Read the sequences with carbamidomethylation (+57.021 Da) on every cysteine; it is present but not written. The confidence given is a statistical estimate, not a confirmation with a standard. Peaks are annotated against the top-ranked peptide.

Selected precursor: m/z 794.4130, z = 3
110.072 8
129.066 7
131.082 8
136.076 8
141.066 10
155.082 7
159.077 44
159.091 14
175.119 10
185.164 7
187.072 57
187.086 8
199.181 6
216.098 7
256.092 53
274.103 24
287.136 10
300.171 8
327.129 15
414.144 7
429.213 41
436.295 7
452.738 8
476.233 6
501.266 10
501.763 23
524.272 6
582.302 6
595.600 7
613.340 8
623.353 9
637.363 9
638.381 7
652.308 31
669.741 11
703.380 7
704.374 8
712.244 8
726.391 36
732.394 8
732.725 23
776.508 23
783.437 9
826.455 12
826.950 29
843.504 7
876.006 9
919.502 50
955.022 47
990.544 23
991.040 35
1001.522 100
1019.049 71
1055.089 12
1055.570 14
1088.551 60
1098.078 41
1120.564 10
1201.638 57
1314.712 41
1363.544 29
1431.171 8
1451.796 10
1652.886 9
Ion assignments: y1 = 175.119, y5 = 623.353, y8^2+ = 452.738, y9 = 1001.522, y9^2+ = 501.266, y10 = 1088.551, y11 = 1201.638, y12 = 1314.712, y13 = 1451.796, y13^2+ = 726.391, y15^2+ = 826.455, y17^2+ = 919.502, y18^2+ = 955.022, y19^2+ = 990.544, y20^2+ = 1019.049, y21^3+ = 703.380, y22^2+ = 1098.078, y22^3+ = 732.394, b2 = 187.072, b3 = 274.103, b3-H2O = 256.092, b4-H2O = 327.129, a2 = 159.077, internal AG = 129.066, internal PG = 155.082, internal SAG = 216.098, internal SAGA = 287.136, H immonium = 110.072, y19^2+ isotope = 991.040
Candidate: GESAGAASVSLHLLSPGSHSLFTR - 0.99
PTMs: none; Precursor mass error: +1.5 ppm; Bond coverage: 15 of 23; Observed mass: 2380.217 Da

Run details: This sample is of Homo sapiens origin. For these spectra the fragmentation method was HCD.